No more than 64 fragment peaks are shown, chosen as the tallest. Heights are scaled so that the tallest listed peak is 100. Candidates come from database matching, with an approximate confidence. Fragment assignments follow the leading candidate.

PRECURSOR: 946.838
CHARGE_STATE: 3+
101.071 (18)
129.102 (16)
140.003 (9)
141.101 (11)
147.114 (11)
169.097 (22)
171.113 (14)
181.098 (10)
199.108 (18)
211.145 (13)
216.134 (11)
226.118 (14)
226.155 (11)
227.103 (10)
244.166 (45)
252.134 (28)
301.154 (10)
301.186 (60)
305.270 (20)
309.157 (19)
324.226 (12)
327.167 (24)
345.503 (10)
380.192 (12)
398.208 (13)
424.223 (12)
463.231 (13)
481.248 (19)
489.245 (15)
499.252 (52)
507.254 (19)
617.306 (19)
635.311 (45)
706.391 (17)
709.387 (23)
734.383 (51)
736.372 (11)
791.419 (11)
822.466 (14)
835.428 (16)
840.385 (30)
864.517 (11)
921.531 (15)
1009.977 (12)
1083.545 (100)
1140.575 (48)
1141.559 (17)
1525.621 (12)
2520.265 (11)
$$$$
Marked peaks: 147.11 = y1; 244.17 = y2; 1083.55 = y11; 226.12 = b2; 398.21 = b4; 499.25 = b5; 709.39 = b7; 822.47 = b8; 921.53 = b9; 129.10 = y1-18; 226.16 = y2-18; 380.19 = b4-18; 481.25 = b5-18; 101.07 = a1; 252.13 = PPG internal; 309.16 = PPGG internal; 324.23 = PLL internal; 327.17 = PTQ internal; 507.25 = PPGGPT internal
Suggested sequence: [+57.0215]-APATTPLLVTPPGGPTQVPEGAQQSAAPK
Match probability: 0.35
Next best: other, probability 0.65

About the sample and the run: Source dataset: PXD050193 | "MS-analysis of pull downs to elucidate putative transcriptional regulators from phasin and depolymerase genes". The sample analysed here came from Cupriavidus necator H16. Experimental condition: strain: Re2058/pCB113 (derived from H16); material: promoter pull-down eluate from crude protein extract; medium: mineral salts medium with canola oil and urea; treatment: promoter DNA pull-down. Digestion of the proteins employed trypsin. The instrument was Q Exactive HF. Note that fragments of known charge are reported as if singly charged.